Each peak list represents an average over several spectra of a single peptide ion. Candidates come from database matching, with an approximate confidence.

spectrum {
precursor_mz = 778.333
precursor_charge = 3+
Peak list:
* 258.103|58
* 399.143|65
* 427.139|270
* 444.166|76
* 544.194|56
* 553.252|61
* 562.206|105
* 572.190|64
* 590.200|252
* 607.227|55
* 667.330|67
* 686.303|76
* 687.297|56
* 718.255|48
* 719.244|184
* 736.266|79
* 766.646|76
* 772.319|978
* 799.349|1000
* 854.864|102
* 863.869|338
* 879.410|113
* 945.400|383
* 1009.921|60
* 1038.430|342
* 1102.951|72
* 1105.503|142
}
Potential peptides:
1. QEGEYEPEEHPEPDTDYIR (99%)
Mods: none
Elemental formula: C100H141N25O40
Share of listed intensity explained: 92%
Bonds covered: 10 of 18
Order not shown by the fragments: P7-E8, E9-H10, P11-E12, P13-D14, T15-R19
Peak assignments:
| m/z | ion |
|---|---|
| 258.103 | b2 |
| 427.139 | b4-NH3 |
| 444.166 | b4 |
| 553.252 | y9^2+ |
| 590.200 | b5-NH3 |
| 607.227 | b5 |
| 667.330 | y5 |
| 686.303 | y11^2+ |
| 718.255 | b6-H2O |
| 719.244 | b6-NH3 |
| 736.266 | b6 |
| 772.319 | precursor-H2O^3+ |
| 799.349 | y13^2+ |
| 854.864 | y14-H2O^2+ |
| 863.869 | y14^2+ |
| 879.410 | y7 |
| 945.400 | y15^2+ |
| 1009.921 | y16^2+ |
| 1038.430 | y17^2+ |
| 1102.951 | y18^2+ |
| 1105.503 | y9 |

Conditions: The sample was sourced from Zea mays. Fragmentation = CID.